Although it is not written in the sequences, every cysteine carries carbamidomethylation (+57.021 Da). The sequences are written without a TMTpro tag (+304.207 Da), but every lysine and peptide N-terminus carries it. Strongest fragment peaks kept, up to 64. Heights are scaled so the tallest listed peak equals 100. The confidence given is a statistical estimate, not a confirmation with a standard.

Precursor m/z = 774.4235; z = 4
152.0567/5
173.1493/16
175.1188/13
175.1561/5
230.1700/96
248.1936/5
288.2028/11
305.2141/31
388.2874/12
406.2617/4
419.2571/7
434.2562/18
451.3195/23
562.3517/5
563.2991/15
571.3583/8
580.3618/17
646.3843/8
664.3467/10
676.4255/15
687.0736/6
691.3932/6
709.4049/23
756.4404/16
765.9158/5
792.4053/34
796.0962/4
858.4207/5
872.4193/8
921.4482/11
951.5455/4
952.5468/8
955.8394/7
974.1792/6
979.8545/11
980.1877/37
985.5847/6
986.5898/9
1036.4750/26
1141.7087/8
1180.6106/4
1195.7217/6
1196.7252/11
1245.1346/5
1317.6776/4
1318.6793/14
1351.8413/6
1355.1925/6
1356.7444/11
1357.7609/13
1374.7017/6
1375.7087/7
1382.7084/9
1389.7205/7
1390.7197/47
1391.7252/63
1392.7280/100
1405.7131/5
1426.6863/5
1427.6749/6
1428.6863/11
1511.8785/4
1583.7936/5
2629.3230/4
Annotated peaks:
y1: 451.3195
y2: 580.3618
y3: 709.4049
y4: 1141.7087
y4++: 571.3583
y6: 1351.8413
y6++: 676.4255
y7: 1511.8785
y7++: 756.4404
y9+++: 687.0736
b1: 434.2562
b2: 563.2991
b3: 664.3467
b4: 792.4053
b5: 921.4482
b6: 1036.4750
b8: 1583.7936
b9++: 872.4193
b12+++: 796.0962
y2-H2O: 562.3517
y3-H2O: 691.3932
a1: 406.2617
intact tag: 305.2141
Candidate: EETQEDKDCPIKEEK - confident, 99%
Chemical formula: C108[13C]28H224N24[15N]8O45S | Calculated monoisotopic mass: 3093.6646 Da | Error: +0.1 ppm | Matched intensity: 33% | Backbone bonds with an ion: 12 of 14 | Protein match: Tyrosine-protein phosphatase non-receptor type 1 (PTPN1, P18031) | Location: 336-350 | Precursor neutral mass: 3093.665 Da

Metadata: organism=Homo sapiens. Digestion protease: trypsin. Fragmentation was carried out by HCD, with Orbitrap Exploris 480 as the instrument.